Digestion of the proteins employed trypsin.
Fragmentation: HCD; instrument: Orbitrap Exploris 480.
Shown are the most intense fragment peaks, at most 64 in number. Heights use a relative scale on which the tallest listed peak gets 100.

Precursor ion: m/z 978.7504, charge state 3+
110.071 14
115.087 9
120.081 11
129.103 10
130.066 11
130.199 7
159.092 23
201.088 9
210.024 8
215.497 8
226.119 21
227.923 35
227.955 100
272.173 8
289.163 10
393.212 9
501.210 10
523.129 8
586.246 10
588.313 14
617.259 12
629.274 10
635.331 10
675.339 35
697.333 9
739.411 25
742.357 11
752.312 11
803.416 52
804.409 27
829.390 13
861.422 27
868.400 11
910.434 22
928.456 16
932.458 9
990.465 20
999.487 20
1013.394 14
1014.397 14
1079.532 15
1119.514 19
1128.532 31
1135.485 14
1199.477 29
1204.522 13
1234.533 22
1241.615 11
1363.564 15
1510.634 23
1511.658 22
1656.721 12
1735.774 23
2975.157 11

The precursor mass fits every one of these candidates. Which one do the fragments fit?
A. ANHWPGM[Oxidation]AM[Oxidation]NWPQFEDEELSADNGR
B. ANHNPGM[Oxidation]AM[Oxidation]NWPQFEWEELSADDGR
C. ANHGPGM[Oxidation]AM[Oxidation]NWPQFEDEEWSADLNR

Candidate C, ANHGPGM[Oxidation]AM[Oxidation]NWPQFEDEEWSADLNR.

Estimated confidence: 0.99
Ions assigned:
  675.339 y6
  1199.477 b11
  861.422 y7
  1735.774 y14
  159.092 immonium W
  1510.634 y12
  1234.533 y10
  990.465 y8
  1119.514 y9
  1363.564 y11
  588.313 y5
  110.071 immonium H
  1014.397 b10 M+1
  1013.394 b10
  617.259 internal PQFED
  752.312 b8
  120.081 immonium F
  289.163 y2